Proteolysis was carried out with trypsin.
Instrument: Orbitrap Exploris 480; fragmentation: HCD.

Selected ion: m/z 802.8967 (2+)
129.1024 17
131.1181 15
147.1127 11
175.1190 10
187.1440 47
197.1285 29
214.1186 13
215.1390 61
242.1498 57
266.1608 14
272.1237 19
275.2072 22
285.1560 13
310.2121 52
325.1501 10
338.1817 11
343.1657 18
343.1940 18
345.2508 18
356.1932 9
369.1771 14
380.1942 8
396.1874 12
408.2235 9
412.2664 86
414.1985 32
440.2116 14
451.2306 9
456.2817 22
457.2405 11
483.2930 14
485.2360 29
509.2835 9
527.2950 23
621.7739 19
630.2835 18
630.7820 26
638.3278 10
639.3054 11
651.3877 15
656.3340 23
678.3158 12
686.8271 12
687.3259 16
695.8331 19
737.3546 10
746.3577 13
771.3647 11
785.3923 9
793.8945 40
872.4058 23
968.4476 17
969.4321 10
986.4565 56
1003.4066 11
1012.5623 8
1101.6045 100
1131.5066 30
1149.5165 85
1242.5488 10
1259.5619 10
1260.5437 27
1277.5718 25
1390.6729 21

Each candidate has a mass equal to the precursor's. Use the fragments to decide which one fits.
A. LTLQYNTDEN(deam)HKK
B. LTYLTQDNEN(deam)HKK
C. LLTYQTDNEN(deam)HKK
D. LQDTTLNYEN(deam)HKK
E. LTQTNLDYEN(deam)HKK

Answer A: LTLQYNTDEN(deam)HKK. Matched b and y fragment ions: 14 for A, 9 for B, 8 for C, 7 for D and 10 for E.

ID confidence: 0.99
Labelled peaks: 129.1024 = y1-H2O, 147.1127 = y1, 187.1440 = a2, 197.1285 = b2-H2O, 215.1390 = b2, 242.1498 = internal LQ, 266.1608 = internal HK, 275.2072 = y2, 310.2121 = b3-H2O, 412.2664 = y3, 456.2817 = b4, 509.2835 = y4-H2O, 527.2950 = y4, 630.2835 = y10-H2O++, 630.7820 = y10-NH3++, 638.3278 = y5-H2O, 639.3054 = y5-NH3, 656.3340 = y5, 686.8271 = y11-H2O++, 687.3259 = y11-NH3++, 695.8331 = y11++, 737.3546 = y12-H2O++, 746.3577 = y12++, 771.3647 = y6, 793.8945 = prec-H2O++, 872.4058 = y7, 968.4476 = y8-H2O, 969.4321 = y8-NH3, 986.4565 = y8, 1131.5066 = y9-H2O, 1149.5165 = y9, 1259.5619 = y10-H2O, 1260.5437 = y10-NH3, 1277.5718 = y10